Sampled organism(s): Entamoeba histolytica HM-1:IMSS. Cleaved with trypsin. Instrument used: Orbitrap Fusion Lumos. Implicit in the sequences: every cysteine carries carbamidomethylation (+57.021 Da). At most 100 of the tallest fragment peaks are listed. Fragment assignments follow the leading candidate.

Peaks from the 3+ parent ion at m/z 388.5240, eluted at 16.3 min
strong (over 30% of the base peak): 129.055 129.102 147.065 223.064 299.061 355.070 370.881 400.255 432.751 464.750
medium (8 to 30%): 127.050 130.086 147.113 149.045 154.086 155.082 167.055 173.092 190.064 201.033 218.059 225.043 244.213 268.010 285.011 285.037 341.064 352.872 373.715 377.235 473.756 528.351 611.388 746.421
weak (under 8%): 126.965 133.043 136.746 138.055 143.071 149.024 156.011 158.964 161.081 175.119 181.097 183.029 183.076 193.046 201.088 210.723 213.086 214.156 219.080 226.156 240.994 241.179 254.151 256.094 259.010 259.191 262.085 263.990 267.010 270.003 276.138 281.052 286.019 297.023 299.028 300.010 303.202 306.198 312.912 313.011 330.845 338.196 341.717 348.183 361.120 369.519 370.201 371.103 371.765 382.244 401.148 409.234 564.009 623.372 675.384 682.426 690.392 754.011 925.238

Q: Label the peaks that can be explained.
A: {"y1-H2O": 129.102, "y1-NH3": 130.086, "imm(C(cam))": 133.043, "y1": 147.113, "a2": 190.064, "b2": 218.059, "int. PGV": 254.151, "y3": 303.202, "y6-CH4SO^2": 306.198, "y6^2": 338.196, "y7-CH4SO^2": 341.717, "int. CEA": 361.120, "y10^3": 369.519, "y7^2": 373.715, "y8-CH4SO^2": 377.235, "y4-H2O": 382.244, "y4": 400.255, "y8^2": 409.234, "y9-H2O^2": 464.750, "y9^2": 473.756, "y5": 528.351, "y6-CH4SO": 611.388, "y6": 675.384, "y7-CH4SO": 682.426, "y7": 746.421}

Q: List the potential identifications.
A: GCEAAM[Oxidation]KPGVK (0.99)